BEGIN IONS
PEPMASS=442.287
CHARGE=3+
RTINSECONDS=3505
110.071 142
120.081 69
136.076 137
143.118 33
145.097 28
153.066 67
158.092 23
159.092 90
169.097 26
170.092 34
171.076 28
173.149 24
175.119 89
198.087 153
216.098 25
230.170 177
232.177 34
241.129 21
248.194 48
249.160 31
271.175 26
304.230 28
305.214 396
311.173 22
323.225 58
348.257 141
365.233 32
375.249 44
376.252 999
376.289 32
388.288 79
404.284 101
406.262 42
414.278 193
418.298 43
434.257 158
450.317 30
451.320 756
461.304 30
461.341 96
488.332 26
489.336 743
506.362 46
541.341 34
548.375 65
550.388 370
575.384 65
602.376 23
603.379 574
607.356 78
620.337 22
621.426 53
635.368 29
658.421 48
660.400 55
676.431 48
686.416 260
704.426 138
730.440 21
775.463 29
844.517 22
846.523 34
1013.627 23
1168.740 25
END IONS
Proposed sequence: (tmtpro)-AINTAVK(tmtpro) (confidence 0.99)
Modifications: a TMTpro tag on the N-terminus and a TMTpro tag on K7; Theoretical neutral mass: 1323.8371 Da; Protein: Cytoplasmic dynein 1 heavy chain 1 (Dync1h1, Q9JHU4); Location: 4081-4087; Residues the ladder does not order: none
Interpreted peaks: 376.252 [b1+] | 451.320 [y1+] | 489.336 [b2+] | 603.379 [b3+] | 305.214 [cleaved tag] | 550.388 [y2+] | 686.416 [b4-H2O+] | 198.087 [internal NT-H2O] | 348.257 [a1+] | 704.426 [b4+] | 461.341 [a2+] | 575.384 [a3+] | 621.426 [y3+] | 676.431 [a4+] | 775.463 [b5+] | 216.098 [internal NT]

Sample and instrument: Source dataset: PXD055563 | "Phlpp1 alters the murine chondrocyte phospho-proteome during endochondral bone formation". The sample analysed here came from Mus musculus. Sample conditions: material: chondrocytes; extract: total protein (unenriched); fraction: 01. For digestion, trypsin was used. Run on Orbitrap Fusion Lumos.